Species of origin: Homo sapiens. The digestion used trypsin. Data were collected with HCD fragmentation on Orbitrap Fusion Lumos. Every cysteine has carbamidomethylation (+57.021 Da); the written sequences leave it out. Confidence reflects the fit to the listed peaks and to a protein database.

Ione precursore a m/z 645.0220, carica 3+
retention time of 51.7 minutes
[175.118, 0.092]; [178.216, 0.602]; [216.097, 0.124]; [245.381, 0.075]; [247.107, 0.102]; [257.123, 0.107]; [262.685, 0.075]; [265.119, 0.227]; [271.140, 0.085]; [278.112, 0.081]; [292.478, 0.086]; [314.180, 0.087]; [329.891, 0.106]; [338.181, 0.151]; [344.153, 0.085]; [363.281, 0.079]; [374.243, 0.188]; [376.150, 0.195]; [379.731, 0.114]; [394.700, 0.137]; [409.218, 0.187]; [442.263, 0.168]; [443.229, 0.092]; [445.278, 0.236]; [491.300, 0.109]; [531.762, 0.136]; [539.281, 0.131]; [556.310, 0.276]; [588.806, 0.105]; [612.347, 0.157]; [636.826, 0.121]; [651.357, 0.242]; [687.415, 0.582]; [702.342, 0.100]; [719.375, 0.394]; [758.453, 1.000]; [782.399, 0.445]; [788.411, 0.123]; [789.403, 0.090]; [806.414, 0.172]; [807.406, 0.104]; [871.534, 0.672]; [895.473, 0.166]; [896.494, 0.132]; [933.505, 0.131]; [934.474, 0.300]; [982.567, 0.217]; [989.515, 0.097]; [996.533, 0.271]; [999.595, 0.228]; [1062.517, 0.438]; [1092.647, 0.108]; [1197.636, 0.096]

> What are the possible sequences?
KEAINYSQQLAK(gg)ANLK
Confidence: 0.99

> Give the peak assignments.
[(216.097, "int. SQ"), (257.123, "int. QQ"), (278.112, "int. NY"), (374.243, "y3"), (379.731, "y6++"), (394.700, "b7-H2O++"), (442.263, "b4"), (445.278, "y4"), (531.762, "b9++"), (539.281, "b5-NH3"), (556.310, "b5"), (687.415, "y5"), (702.342, "b6-NH3"), (719.375, "b6"), (758.453, "y6"), (806.414, "b7"), (871.534, "y7"), (934.474, "b8"), (982.567, "y8-NH3"), (999.595, "y8"), (1062.517, "b9"), (1197.636, "y10-NH3")]

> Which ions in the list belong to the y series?
y3, y4, y5, y6, y7 and y8.